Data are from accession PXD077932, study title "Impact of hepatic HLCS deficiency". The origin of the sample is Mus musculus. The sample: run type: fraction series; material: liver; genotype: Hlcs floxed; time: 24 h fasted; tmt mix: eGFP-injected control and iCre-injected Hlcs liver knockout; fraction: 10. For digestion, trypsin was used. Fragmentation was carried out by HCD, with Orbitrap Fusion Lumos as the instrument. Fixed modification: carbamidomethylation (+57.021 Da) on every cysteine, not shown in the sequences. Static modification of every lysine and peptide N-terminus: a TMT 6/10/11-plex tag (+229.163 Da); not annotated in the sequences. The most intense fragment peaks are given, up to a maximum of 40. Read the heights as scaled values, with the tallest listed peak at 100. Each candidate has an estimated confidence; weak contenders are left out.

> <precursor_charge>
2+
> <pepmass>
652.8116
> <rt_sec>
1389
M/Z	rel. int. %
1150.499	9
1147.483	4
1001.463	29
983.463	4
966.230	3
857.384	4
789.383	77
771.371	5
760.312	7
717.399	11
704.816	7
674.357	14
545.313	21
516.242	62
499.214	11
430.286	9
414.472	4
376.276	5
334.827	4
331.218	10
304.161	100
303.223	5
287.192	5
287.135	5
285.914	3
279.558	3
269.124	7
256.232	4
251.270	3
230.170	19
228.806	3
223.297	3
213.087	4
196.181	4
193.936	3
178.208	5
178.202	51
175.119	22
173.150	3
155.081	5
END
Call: TVDEDPDER (0.99)
PTMs: only the fixed ones; Error: -0.6 ppm; Intensity explained: 72%; Bond coverage: 7 of 8; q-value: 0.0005; Measured neutral mass: 1303.609 Da; Residues the ladder does not order: P6-D7
What each peak is:
175.12: y(1)
304.16: y(2)
516.24: y(4)
760.31: y(6)
331.22: b(1)
430.29: b(2)
545.31: b(3)
674.36: b(4)
789.38: b(5)
1001.46: b(7)
287.14: y(2)-NH3
499.21: y(4)-NH3
771.37: b(5)-H2O
303.22: a(1)
213.09: int. DP
230.17: tag ion